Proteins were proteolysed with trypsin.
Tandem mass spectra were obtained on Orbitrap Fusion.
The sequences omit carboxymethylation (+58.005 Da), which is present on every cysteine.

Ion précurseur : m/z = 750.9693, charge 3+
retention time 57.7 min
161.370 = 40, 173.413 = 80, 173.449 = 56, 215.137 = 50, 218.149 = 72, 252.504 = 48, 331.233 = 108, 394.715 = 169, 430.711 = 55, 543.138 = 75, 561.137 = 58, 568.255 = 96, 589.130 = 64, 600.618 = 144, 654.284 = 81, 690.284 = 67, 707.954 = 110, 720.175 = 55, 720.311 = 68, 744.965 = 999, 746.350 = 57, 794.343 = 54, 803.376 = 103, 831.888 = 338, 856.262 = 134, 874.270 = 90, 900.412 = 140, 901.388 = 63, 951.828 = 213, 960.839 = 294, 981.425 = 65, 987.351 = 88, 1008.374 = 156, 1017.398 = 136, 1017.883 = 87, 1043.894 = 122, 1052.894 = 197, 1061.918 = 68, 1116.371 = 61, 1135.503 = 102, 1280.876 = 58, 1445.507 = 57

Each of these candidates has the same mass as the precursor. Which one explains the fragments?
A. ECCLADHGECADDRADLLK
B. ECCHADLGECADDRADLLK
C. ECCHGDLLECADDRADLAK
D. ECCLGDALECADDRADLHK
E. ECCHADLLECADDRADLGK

The answer is ECCHGDLLECADDRADLAK, option C. b and y ions matched to peaks: 2 for A, 4 for B, 13 for C, 2 for D and 4 for E.

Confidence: very strong, 99%
Fragment matches:
y2	218.149
y3	331.233
y7^2	394.715
y10^2	568.255
b4	589.130
y17^3	654.284
y18^3	707.954
precursor-H2O^3	744.965
y14^2	803.376
y15^2	831.888
b7-H2O	856.262
b7	874.270
y16^2	900.412
b16-H2O^2	951.828
b16^2	960.839
b8	987.351
b17-H2O^2	1008.374
b18-H2O^2	1043.894
b18^2	1052.894
y10	1135.503